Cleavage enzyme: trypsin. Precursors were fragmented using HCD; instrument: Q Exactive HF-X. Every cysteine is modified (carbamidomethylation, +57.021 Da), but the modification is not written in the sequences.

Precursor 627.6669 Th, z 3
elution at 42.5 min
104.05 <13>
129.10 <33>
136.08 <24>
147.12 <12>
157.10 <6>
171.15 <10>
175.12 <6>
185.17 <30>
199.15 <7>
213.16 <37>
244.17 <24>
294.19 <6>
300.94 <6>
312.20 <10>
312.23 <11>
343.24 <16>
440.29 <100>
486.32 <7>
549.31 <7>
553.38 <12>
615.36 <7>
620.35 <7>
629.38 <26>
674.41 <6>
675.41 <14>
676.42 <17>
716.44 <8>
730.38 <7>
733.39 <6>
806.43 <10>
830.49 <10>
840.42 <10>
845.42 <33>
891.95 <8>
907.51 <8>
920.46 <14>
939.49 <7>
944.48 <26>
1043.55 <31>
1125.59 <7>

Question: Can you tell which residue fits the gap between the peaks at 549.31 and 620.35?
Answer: It works out to 71.04, which fits alanine (A) (residue mass 71.04).

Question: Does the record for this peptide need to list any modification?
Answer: The answer is no.

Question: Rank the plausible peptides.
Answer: KYASVAGENMNYIPPVK (secure, 99%)

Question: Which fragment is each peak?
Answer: {"imm(M)": 104.05, "y1-H2O": 129.10, "imm(Y)": 136.08, "y1": 147.12, "int. PPV": 294.19, "y3": 343.24, "y4": 440.29, "b5": 549.31, "y5": 553.38, "b6": 620.35, "y6": 716.44, "y7": 830.49, "b9": 920.46}